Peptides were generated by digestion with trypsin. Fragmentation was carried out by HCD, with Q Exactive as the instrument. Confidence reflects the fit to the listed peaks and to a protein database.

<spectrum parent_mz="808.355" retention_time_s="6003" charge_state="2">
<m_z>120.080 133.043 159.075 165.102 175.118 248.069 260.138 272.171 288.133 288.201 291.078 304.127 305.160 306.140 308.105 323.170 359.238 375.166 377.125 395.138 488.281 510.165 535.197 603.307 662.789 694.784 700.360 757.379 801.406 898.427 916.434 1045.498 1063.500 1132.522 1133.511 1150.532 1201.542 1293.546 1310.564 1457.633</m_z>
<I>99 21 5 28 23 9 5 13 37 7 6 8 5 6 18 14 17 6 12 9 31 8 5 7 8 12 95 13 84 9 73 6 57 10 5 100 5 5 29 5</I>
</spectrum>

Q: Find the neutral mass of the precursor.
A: 1614.695 Da, the result of (m/z minus 1.00728) times 2.

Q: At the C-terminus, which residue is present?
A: R (arginine).

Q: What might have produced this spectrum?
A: GTFC[Carbamidomethyl]SFDTPDEAIR [0.99]

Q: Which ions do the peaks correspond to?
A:
ion	m/z
F immonium	120.080
C(cam) immonium	133.043
b_2	159.075
y_1	175.118
int(C[Carbamidomethyl]S)	248.069
b_3-H2O	288.133
y_2	288.201
b_3	306.140
int(FC[Carbamidomethyl])	308.105
y_3	359.238
int(FC[Carbamidomethyl]S-H2O)	377.125
int(FC[Carbamidomethyl]S)	395.138
y_4	488.281
int(C[Carbamidomethyl]SFD)	510.165
b_5-H2O	535.197
y_5	603.307
y_6	700.360
y_7	801.406
y_8-H2O	898.427
y_8	916.434
y_9-H2O	1045.498
y_9	1063.500
y_10-H2O	1132.522
y_10-NH3	1133.511
y_10	1150.532
y_11-NH3	1293.546
y_11	1310.564
y_12	1457.633